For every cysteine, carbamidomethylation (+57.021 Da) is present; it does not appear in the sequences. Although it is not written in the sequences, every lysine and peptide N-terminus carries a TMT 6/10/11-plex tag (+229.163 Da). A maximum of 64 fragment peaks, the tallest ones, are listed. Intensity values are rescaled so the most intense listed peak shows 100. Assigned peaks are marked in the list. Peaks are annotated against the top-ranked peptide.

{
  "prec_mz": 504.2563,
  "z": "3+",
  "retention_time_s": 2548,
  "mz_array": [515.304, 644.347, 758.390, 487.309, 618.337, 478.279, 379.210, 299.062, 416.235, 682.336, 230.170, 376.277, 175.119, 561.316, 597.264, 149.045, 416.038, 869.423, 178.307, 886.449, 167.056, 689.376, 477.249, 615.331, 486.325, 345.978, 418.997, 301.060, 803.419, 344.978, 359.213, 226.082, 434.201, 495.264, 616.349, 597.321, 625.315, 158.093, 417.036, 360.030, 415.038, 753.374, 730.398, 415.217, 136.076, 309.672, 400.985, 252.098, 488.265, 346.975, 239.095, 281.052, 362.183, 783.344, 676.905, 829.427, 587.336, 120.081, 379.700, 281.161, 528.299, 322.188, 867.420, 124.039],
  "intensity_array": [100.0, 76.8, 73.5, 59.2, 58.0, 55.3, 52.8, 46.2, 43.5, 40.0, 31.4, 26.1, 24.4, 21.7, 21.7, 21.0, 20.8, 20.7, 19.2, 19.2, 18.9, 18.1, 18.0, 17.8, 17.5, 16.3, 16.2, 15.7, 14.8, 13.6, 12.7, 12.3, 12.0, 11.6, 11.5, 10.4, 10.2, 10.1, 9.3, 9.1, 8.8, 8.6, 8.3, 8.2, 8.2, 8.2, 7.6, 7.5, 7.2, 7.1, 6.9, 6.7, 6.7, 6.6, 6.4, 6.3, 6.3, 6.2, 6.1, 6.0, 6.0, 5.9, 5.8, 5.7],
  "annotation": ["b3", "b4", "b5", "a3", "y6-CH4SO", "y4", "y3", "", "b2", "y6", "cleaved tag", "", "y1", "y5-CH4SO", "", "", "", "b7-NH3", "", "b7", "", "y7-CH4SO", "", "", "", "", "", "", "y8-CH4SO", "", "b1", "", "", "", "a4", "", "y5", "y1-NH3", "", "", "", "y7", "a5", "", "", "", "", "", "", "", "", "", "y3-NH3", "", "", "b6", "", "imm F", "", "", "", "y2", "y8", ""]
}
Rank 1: EGVENAGM(ox)VGFR
Chance of being right: 99%
Calculated monoisotopic mass: 1509.7449 Da
Precursor error: +1.5 ppm
Explained intensity: 63%
Cleavages seen: 11 of 11
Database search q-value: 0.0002

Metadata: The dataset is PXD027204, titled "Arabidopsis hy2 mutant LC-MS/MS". The material is from Arabidopsis thaliana. The study asks how the phytochromobilin synthase gene HY2 takes part in the salt stress response of Arabidopsis. Seedlings of wild type (Col-4) and the hy2 mutant were treated with 200 mM NaCl or water (mock) for 5 h. Proteins were compared by TMT6-labelled quantitative proteomics with peptide pre-fractionation. Conditions of this sample: strain: Col-4; material: seedlings; genotype: wild type; medium: half-strength Murashige and Skoog, 1% sucrose, agar; fraction: 5. The enzyme used for digestion was trypsin. Which instrument and fragmentation? Orbitrap Fusion Lumos and HCD.